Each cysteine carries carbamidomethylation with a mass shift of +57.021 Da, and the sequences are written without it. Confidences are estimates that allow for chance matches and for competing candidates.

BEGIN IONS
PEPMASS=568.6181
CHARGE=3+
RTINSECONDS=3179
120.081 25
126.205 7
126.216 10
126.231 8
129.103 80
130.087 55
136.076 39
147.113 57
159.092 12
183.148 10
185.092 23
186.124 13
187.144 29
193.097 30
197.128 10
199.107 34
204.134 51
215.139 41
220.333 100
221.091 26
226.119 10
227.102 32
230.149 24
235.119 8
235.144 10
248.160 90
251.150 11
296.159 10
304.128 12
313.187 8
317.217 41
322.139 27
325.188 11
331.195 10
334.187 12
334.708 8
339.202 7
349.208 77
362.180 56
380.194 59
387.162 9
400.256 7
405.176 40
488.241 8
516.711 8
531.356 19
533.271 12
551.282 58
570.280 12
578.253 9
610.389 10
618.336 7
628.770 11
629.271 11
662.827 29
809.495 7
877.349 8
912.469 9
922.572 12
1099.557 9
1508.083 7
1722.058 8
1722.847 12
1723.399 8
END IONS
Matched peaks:
147.113  y1
204.134  y2
317.217  y3
531.356  y5
334.708  y6++
912.469  y8
662.827  y11++
380.194  b3
129.103  y1-H2O
130.087  y1-NH3
186.124  y2-H2O
362.180  b3-H2O
578.253  b9-H2O++
628.770  b10-H2O++
215.139  a2
159.092  imm(W)
629.271  b10-H2O++ 13C
Sequence: ELHPEWDEHTILGK
Assignment confidence: 99%
Lower-ranked matches: none
PTMs: none
Formula: C77H114N20O24
Mass error: +0.6 ppm
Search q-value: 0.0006

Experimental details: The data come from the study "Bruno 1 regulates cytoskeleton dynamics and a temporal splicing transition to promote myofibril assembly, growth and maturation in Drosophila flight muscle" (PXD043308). The sample under study is from Drosophila melanogaster. Recorded for this sample: material: flight muscle. The protease here was trypsin. Run on Q Exactive HF, fragmented with HCD.